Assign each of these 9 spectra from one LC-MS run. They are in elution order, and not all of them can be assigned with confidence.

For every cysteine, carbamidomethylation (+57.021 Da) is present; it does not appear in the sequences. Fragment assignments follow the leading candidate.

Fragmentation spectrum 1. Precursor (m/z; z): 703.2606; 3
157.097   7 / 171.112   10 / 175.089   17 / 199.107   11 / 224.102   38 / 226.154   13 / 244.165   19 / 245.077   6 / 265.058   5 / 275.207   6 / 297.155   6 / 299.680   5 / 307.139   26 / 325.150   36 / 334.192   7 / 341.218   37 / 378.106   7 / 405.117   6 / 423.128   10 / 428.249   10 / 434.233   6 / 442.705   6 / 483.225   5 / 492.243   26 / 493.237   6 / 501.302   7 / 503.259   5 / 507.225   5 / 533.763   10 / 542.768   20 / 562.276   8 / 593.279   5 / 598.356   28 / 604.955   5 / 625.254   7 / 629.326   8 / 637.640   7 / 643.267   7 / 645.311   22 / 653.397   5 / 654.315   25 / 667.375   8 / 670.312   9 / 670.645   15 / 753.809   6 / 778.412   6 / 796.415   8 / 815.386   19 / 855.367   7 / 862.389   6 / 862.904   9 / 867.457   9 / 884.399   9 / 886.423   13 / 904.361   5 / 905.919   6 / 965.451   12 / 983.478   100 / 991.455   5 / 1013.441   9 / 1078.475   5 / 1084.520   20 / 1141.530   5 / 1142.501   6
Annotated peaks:
157.097: y3-H2O^2
175.089: a2
226.154: y2-H2O
244.165: y2
428.249: y4
653.397: y6
753.809: y15-H3PO4^2
904.361: y18-H3PO4^2
991.455: y10
Peptide: AMGDEDSDES(+79.97)GGGS(+79.97)PKPSPK - weak, 45% / AMGDEDS(+79.97)DESGGGS(+79.97)PKPSPK - weak, 40%
Protein match: Disks large-associated protein 4 (Dlgap4, B1AZP2) | Position in protein: 371-390

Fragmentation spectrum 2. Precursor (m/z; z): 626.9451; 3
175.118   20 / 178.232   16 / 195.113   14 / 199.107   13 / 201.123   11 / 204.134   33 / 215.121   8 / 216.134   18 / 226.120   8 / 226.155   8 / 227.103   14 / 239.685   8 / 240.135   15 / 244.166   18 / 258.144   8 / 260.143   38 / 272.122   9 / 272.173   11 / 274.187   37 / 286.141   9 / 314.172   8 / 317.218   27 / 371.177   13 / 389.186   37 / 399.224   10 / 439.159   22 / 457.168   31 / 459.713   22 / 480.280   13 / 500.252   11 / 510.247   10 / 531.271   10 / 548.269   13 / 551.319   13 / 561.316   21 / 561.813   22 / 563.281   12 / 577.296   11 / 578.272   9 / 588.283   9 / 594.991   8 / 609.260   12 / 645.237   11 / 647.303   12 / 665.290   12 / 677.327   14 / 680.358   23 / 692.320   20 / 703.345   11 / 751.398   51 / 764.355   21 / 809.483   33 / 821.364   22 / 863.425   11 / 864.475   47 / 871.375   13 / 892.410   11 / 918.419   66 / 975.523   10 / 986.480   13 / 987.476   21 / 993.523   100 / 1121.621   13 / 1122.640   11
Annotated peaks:
175.118: y1
195.113: y3^2
274.187: y2
459.713: y8^2
563.281: y5
645.237: int. PEESSD
665.290: b7-H3PO4
692.320: y6
764.355: b8-H3PO4
821.364: y7
863.425: b9-H3PO4
918.419: y8
Peptide: GQS(+79.97)PPESVVPEESSDVR - weak, 55% / GQSPPES(+79.97)VVPEESSDVR - weak, 45%
Protein match: Serine/threonine-protein kinase LMTK2 (Lmtk2, Q3TYD6) | Position in protein: 1102-1118
Further peaks fit a co-eluting peptide: MKEIAEAYLGK (2+), giving y2 204.134, b2 260.143, y3 317.218, b3 389.186, y4 480.280, y5 551.319, y6 680.358, y7 751.398, y9 993.523, y10 1121.621

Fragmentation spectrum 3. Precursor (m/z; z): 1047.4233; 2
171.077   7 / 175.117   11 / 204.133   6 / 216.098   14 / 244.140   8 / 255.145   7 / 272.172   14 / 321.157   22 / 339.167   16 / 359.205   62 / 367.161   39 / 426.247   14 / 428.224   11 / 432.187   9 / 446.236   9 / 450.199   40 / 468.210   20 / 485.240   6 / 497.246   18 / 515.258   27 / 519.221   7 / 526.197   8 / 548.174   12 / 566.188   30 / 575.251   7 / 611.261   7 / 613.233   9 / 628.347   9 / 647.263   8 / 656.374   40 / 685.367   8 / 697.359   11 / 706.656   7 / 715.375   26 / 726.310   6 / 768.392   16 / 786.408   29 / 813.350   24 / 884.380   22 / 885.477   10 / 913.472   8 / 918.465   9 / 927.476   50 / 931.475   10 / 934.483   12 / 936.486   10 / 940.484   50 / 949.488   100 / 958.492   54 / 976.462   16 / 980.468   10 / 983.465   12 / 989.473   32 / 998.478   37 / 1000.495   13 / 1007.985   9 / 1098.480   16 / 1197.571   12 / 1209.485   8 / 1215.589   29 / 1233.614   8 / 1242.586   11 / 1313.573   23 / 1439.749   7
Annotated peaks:
171.077: a2
175.117: y1
244.140: y2-H2O
359.205: y3
367.161: b4-H3PO4
428.224: y4-H3PO4
468.210: b5-H3PO4
515.258: y5-H3PO4
526.197: y4
548.174: b5-H2O
566.188: b5
613.233: y5
628.347: y6-H3PO4
715.375: y7-H3PO4
726.310: y6
786.408: y8-H3PO4
813.350: y7
884.380: y8
885.477: y9-H3PO4
983.465: y9
1000.495: y10-H3PO4
1098.480: y10
1215.589: y12-H3PO4
1313.573: y12
Peptide: (-17.03)-QSS(+79.97)VTSQSQDVASLSS(+79.97)PSR - weak, 45% / (-17.03)-QS(+79.97)SVTSQSQDVASLSS(+79.97)PSR - very weak, 30% / (-17.03)-QSS(+79.97)VTSQSQDVASLS(+79.97)SPSR - very weak, 5% / (-17.03)-QSSVT(+79.97)SQSQDVASLSS(+79.97)PSR - very weak, 5%
Protein match: Calcium-transporting ATPase (Atp2b2, S4R1C4) | Position in protein: 1115-1133

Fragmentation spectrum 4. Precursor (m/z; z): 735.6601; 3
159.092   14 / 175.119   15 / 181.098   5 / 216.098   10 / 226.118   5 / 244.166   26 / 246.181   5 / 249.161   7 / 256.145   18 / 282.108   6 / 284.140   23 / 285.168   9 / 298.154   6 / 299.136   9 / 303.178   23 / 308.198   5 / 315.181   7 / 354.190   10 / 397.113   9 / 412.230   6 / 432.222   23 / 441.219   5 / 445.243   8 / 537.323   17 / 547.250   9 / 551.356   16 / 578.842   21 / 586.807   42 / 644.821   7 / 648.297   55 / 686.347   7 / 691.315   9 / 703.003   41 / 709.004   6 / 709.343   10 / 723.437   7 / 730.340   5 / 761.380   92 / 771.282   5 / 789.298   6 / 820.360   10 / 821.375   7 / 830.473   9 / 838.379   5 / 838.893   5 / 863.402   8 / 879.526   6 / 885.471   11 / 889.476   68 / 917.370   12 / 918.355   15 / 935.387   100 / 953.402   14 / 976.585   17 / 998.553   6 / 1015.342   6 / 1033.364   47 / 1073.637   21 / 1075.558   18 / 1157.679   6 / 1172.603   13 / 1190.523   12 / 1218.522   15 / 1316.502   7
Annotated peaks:
159.092: immonium W
175.119: y1
256.145: int. PW-CO
284.140: int. PW
285.168: b2
303.178: y2
315.181: int. WK
354.190: b3-H3PO4
432.222: y3
441.219: b4-H3PO4
445.243: y7^2
547.250: y4
586.807: y9^2
648.297: y5
691.315: b6-H3PO4
703.003: precursor-H3PO4^3
761.380: y6
771.282: b6-H2O
789.298: b6
820.360: b7-H3PO4
889.476: y7
935.387: b8-H3PO4
1033.364: b8
1075.558: y8
1172.603: y9
1218.522: b10-H3PO4
1316.502: b10
Peptide: RQS(+79.97)SSYEDPWKITDEQR - weak, 55% / RQSS(+79.97)SYEDPWKITDEQR - very weak, 35% / RQSSS(+79.97)YEDPWKITDEQR - very weak, 5%
Protein match: RalBP1-associated Eps domain-containing protein 1 (Reps1, O54916) | Position in protein: 270-286

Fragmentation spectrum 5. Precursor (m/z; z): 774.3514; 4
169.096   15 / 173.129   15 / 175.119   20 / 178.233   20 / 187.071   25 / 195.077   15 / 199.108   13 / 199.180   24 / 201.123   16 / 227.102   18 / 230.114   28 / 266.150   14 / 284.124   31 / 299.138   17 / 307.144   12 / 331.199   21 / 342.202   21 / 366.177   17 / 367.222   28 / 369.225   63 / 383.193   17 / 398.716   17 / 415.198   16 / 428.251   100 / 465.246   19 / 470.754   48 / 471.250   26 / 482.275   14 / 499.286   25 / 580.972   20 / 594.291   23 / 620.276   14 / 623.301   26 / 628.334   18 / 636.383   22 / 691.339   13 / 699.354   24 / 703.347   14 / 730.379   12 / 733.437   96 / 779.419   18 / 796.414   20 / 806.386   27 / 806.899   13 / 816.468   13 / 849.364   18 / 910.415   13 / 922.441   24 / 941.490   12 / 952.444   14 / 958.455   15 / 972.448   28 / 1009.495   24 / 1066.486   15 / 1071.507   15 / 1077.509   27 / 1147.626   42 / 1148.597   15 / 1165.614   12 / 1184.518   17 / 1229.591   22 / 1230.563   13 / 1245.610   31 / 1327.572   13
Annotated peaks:
199.180: a2
266.150: int. APP
284.124: int. PGE
331.199: y3
342.202: b3
383.193: int. PGEV
398.716: y8^2
428.251: y4
499.286: y5
628.334: y6
699.354: b6
796.414: y8
806.386: y17-H3PO4^2
910.415: y18-H2O^2
972.448: b9
1009.495: y11-H3PO4
1071.507: b10
1229.591: y13-H3PO4
1327.572: y13
Peptide: LIDLEDSADVGEQPGEVGYSGS(+79.97)PAEAPPSK - weak, 60% / LIDLEDSADVGEQPGEVGYS(+79.97)GSPAEAPPSK - very weak, 30%
Protein match: RalBP1-associated Eps domain-containing protein 1 (Reps1, O54916) | Position in protein: 371-400

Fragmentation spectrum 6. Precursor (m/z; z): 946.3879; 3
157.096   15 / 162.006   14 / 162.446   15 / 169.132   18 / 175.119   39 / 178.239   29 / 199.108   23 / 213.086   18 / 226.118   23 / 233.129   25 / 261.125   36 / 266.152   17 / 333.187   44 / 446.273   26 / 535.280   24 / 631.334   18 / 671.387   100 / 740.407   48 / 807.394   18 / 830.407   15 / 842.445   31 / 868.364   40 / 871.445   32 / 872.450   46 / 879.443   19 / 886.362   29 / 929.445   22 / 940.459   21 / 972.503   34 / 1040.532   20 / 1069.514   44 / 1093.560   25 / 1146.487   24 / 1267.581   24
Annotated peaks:
175.119: y1
199.108: int. PT
226.118: int. PQ
233.129: int. PY-CO
261.125: int. PY
333.187: y3
446.273: y4
535.280: y10-H3PO4^2
671.387: y6
740.407: y7-H3PO4
868.364: b9-H2O
871.445: y8-H3PO4
886.362: b9
972.503: y9-H3PO4
1146.487: b11
Peptide: GPPEGSETMPYIDES(+79.97)PTMS(+79.97)PQLSAR - strong, 85%
Calculated monoisotopic mass: 2836.1374 Da | Intensity explained: 56% | Cleavages seen: 6 of 24 | Protein match: Active breakpoint cluster region-related protein (Abr, Q5SSL4) | Position in protein: 39-63

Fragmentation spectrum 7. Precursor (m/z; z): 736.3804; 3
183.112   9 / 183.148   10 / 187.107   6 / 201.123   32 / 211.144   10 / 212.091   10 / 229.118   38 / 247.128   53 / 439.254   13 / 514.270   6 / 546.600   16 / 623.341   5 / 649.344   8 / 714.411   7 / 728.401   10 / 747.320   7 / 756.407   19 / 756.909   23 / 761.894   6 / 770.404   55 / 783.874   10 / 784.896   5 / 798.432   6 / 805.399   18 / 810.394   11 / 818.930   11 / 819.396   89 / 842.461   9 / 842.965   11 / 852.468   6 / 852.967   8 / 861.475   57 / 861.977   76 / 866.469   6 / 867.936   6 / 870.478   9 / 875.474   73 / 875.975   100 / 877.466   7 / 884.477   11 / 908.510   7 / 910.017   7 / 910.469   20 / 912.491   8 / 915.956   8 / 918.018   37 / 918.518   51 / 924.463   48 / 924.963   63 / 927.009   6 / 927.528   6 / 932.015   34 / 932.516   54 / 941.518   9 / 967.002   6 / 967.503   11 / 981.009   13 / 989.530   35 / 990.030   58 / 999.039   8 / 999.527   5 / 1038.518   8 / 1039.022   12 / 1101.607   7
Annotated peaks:
229.118: y2-H2O
247.128: y2
439.254: int. PLLD
649.344: b7-H3PO4
747.320: b7
770.404: b16-H3PO4^2
783.874: b15^2
810.394: b16-H2O^2
818.930: b17-H3PO4^2
819.396: b16^2
875.474: b18-H3PO4^2
875.975: b18-H3PO4^2 M+1
915.956: b18-NH3^2
924.463: b18^2
924.963: b18^2 M+1
932.015: b19-H3PO4^2
932.516: b19-H3PO4^2 M+1
981.009: b19^2
989.530: b20-H3PO4^2
990.030: b20-H3PO4^2 M+1
1038.518: b20^2
1039.022: b20^2 M+1
Peptide: GPAS(+79.97)PTRPAAPRPTEAPLLDL - strong, 85%
Calculated monoisotopic mass: 2206.1147 Da | Intensity explained: 58% | Cleavages seen: 6 of 20 | Protein match: Isoform 6 of Dynamin-1 (Dnm1, P39053-6) | Position in protein: 844-864

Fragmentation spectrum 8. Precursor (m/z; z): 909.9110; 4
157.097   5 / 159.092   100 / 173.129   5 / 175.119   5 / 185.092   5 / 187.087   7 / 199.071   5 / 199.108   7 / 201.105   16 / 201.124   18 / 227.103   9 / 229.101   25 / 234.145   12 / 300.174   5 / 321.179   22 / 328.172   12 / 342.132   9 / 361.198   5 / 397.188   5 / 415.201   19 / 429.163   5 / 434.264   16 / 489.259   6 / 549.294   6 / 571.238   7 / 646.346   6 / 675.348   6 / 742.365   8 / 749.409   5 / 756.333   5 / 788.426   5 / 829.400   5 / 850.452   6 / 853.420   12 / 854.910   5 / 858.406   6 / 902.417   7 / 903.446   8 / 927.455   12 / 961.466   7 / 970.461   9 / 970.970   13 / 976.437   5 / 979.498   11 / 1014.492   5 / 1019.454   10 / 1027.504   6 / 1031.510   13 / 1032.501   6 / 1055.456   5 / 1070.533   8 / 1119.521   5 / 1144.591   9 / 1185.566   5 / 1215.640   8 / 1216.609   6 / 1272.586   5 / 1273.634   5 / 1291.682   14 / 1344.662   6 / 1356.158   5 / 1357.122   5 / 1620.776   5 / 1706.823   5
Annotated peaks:
157.097: int. SP-CO
159.092: immonium W
185.092: int. SP
199.108: int. PE-CO
201.105: int. PM-CO
201.124: a2
227.103: int. PE
229.101: int. PM
234.145: y2
300.174: int. LW
321.179: y3
328.172: int. PMV
342.132: int. PED
397.188: b3-H2O
415.201: b3
429.163: int. SPED
434.264: y4
549.294: y5
571.238: int. PEDTQ
646.346: y12^2
742.365: b6
749.409: y7
829.400: b7
850.452: y8
853.420: y16-H3PO4^2
970.461: y18-H3PO4^2
970.970: y18-H3PO4^2 M+1
979.498: y9
1019.454: y18^2
1070.533: y20-H3PO4^2
1119.521: y20^2
1291.682: y12
Peptide: DLWPMVSPEDTQSLSFSEES(+79.97)PSKETSLDISSK - moderate, 65% / DLWPMVSPEDTQSLSFS(+79.97)EESPSKETSLDISSK - very weak, 25%
Protein match: Microtubule-associated protein 1A (Map1a, Q9QYR6) | Position in protein: 1171-1202

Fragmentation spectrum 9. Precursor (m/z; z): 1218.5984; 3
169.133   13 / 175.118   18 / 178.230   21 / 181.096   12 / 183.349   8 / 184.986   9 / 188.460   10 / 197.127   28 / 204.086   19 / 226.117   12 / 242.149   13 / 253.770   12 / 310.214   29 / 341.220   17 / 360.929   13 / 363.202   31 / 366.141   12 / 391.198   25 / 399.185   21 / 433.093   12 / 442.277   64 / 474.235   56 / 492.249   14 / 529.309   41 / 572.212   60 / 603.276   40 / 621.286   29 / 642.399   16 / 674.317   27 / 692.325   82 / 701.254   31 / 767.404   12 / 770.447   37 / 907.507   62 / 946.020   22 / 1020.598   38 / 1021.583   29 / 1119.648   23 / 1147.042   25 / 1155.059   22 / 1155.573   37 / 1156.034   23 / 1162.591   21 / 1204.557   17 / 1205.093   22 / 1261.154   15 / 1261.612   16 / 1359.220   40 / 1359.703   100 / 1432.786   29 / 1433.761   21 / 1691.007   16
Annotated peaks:
175.118: y1
197.127: a2
242.149: int. QL
310.214: int. PVL
341.220: int. QVI
391.198: b4-H3PO4
399.185: int. PTEA
442.277: y4
492.249: b5-H3PO4
529.309: y5
572.212: b5-H2O
621.286: b6-H3PO4
642.399: y6
692.325: b7-H3PO4
701.254: b6-H2O
770.447: y7
907.507: y8
946.020: y18^2
1020.598: y9
1119.648: y10
1155.059: y22^2
1261.154: y24^2
1359.220: y26^2
1432.786: y13
Peptide: (-17.03)-QLS(+79.97)PTEAFPVLVGDMDNSGSLNAQVIHQLSPGLR - strong, 95%
Calculated monoisotopic mass: 3652.7597 Da | Intensity explained: 55% | Cleavages seen: 13 of 33 | Protein match: Mitochondrial import receptor subunit TOM40 homolog (Tomm40, Q9QYA2) | Position in protein: 140-173

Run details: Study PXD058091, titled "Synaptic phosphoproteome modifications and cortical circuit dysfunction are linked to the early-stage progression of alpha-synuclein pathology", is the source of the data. organism=Mus musculus. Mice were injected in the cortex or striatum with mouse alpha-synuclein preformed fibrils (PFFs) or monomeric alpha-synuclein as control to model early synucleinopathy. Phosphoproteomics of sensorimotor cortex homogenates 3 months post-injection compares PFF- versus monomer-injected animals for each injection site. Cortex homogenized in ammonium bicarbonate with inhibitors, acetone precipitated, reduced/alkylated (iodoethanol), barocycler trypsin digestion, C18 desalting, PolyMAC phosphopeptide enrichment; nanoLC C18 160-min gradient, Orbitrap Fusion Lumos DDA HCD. The sample: strain: C57; material: sensorimotor cortex homogenate; treatment: alpha-synuclein preformed fibrils; time: 3 months post-injection; extract: phosphopeptide enrichment (PolyMAC). The proteins had been digested by trypsin. Tandem mass spectra were obtained on Orbitrap Fusion Lumos by means of HCD fragmentation.